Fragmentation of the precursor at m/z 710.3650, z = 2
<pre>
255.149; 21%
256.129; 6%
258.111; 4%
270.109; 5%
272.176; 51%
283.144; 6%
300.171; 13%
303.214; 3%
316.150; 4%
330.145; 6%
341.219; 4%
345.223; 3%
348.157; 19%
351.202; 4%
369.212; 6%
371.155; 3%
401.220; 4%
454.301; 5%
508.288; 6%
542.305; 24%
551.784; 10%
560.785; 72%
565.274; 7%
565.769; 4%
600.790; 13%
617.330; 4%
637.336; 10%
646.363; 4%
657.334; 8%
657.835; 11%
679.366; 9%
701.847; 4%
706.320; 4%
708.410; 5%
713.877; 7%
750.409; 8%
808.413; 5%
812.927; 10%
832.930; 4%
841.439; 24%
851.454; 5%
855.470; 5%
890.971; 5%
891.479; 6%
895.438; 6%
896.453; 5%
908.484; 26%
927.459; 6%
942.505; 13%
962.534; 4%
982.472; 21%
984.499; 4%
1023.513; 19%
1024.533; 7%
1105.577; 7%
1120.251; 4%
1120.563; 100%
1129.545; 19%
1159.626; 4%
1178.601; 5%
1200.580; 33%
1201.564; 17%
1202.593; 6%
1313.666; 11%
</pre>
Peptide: WLPDGTLEYLGR, 99%
Modified residues: none; Theoretical neutral mass: 1418.7194 Da
Peak annotations: 345.22 is y3; 508.29 is y4; 637.34 is y5; 750.41 is y6; 851.45 is y7; 908.48 is y8; 1023.51 is y9; 1120.56 is y10; 560.79 is y10²⁺; 617.33 is y11²⁺; 300.17 is b2; 551.78 is y10-H2O²⁺; 272.18 is a2; 701.85 is parent-NH3²⁺; 270.11 is internal PDG; 371.16 is internal PDGT

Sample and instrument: The sample was taken from Myxococcus xanthus. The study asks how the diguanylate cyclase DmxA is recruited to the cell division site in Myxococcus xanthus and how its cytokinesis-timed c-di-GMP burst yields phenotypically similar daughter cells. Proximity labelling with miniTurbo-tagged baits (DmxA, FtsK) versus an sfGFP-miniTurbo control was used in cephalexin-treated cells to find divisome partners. Digestion was done with trypsin. Fragment spectra were generated by HCD and measured on Orbitrap Exploris 480.